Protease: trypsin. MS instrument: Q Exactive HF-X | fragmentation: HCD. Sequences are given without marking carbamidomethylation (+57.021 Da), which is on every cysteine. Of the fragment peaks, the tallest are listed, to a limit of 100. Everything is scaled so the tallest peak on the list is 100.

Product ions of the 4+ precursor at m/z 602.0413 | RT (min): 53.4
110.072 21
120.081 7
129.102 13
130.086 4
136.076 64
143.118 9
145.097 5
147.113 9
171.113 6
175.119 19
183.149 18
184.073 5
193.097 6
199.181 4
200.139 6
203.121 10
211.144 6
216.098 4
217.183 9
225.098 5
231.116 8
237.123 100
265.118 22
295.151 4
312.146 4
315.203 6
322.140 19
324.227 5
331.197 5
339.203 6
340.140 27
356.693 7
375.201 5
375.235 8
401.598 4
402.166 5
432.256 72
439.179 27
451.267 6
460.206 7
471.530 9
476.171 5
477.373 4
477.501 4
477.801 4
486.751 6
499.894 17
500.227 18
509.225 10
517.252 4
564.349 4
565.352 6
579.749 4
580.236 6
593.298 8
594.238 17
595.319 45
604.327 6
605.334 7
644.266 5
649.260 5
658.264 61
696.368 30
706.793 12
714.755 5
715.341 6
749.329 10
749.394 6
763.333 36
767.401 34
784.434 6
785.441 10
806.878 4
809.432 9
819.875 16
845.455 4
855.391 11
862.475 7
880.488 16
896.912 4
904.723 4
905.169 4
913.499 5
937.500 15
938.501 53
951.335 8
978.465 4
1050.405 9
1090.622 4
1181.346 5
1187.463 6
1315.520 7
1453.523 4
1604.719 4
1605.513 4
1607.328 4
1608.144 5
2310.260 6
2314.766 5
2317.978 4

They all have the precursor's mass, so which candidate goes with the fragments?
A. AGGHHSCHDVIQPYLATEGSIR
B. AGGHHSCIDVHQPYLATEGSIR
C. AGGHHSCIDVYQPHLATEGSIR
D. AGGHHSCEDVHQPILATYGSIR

D; AGGHHSCEDVHQPILATYGSIR. Matched b and y ions by option: 4 for A, 4 for B, 4 for C and 23 for D.

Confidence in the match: 0.99
Peaks accounted for:
- Imm-H, 110.072
- Imm-Y, 136.076
- y1+, 175.119
- int(PI-CO), 183.149
- int(PI), 211.144
- int(HS), 225.098
- b6-H2O++, 265.118
- int(TYG), 322.140
- int(PIL), 324.227
- int(QPI), 339.203
- y7-H2O++, 375.201
- y3+, 375.235
- y4+, 432.256
- b12+++, 439.179
- b5+, 460.206
- b13+++, 471.530
- b9++, 476.171
- b14+++, 509.225
- b11++, 594.238
- y5+, 595.319
- b12-H2O++, 649.260
- b12++, 658.264
- y6+, 696.368
- b13++, 706.793
- y7-H2O+, 749.394
- b14++, 763.333
- y7+, 767.401
- b15++, 819.875
- b16++, 855.391
- y8-H2O+, 862.475
- y8+, 880.488
- b17-H2O++, 896.912
- b9+, 951.335
- b10+, 1050.405
- y10+, 1090.622
- b11+, 1187.463
- b12+, 1315.520